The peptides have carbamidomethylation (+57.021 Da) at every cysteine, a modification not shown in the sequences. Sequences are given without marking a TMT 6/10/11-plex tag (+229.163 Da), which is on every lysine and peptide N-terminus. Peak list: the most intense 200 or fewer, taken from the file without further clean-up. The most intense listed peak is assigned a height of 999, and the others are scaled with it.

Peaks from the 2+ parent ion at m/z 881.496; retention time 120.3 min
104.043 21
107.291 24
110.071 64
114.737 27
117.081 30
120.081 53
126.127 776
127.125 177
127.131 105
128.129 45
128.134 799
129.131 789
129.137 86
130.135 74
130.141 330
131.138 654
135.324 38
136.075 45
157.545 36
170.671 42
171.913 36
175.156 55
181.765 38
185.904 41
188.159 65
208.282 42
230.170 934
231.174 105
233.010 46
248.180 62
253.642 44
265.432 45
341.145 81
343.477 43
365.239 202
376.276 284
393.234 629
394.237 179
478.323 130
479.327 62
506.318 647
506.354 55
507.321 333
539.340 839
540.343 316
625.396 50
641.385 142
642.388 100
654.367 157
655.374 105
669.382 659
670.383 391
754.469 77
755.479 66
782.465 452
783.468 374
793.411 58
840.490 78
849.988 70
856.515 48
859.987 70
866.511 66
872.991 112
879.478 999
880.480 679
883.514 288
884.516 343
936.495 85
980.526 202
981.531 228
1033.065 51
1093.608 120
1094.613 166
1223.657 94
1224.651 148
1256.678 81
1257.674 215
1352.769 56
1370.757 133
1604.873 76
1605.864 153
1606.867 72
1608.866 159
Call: YLYLTPQDYK
Reliability: confident
Alternatives: n/a
Molecular formula: C79[13C]8H130N14[15N]2O22; Monoisotopic mass: 1760.9755 Da; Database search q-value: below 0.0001; Protein match: Acetyl-CoA carboxylase 1 (ACACA, A0ABI8ACI9); Residues: 1789-1798; Taxon: Felis catus; Precursor neutral mass: 1760.977 Da
Explained peaks: 126.127 = tag reporter; 127.125 = tag reporter; 127.131 = tag reporter; 128.129 = tag reporter; 128.134 = tag reporter; 129.131 = tag reporter; 129.137 = tag reporter; 130.135 = tag reporter; 130.141 = tag reporter; 131.138 = tag reporter; 136.075 = immonium Y; 230.170 = cleaved tag; 231.174 = cleaved tag isotope; 341.145 = internal-PQD; 365.239 = a1; 376.276 = y1; 393.234 = b1; 394.237 = b1 isotope; 478.323 = a2; 479.327 = a2 isotope; 506.318 = b2; 507.321 = b2 isotope; 539.340 = y2; 540.343 = y2 isotope; 641.385 = a3; 642.388 = a3 isotope; 654.367 = y3; 655.374 = y3 isotope; 669.382 = b3; 670.383 = b3 isotope; 754.469 = a4; 755.479 = a4 isotope; 782.465 = b4; 783.468 = b4 isotope; 872.991 = precursor-NH3(2+); 879.478 = y5; 880.480 = y5 isotope; 883.514 = b5; 980.526 = y6; 981.531 = y6 isotope; 1093.608 = y7; 1223.657 = b8; 1256.678 = y8

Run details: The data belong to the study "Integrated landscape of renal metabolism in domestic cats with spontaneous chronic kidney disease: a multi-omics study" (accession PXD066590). The material is from Felis catus. Sample details: material: kidney medulla. Proteolysis was carried out with trypsin. Acquisition was done on Orbitrap Fusion Lumos.